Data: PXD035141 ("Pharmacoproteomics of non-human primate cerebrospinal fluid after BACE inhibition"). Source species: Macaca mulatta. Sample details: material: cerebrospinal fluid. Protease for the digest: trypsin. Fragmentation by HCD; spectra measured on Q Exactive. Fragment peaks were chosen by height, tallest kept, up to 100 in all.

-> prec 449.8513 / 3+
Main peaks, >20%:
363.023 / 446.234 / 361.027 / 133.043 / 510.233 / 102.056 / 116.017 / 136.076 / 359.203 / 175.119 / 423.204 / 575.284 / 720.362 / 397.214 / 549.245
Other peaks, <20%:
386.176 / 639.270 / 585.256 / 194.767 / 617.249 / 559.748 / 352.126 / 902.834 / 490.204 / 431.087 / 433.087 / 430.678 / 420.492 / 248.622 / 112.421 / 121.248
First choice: NDRYC[Carbamidomethyl]ESTM[Oxidation]R [0.99]
Error: -1.7 ppm | Backbone bonds with an ion: 8 of 9 | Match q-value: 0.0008 | Precursor neutral mass: 1346.532 Da
Fragment annotation: 102.056: imm. E; 133.043: imm. C(cam); 136.076: imm. Y; 175.119: y1; 359.203: y3-CH4SO; 386.176: b3; 423.204: y3; 446.234: y4-CH4SO; 510.233: y4; 549.245: b4; 559.748: y8^2; 585.256: y9-CH4SO^2; 617.249: y9^2; 639.270: y5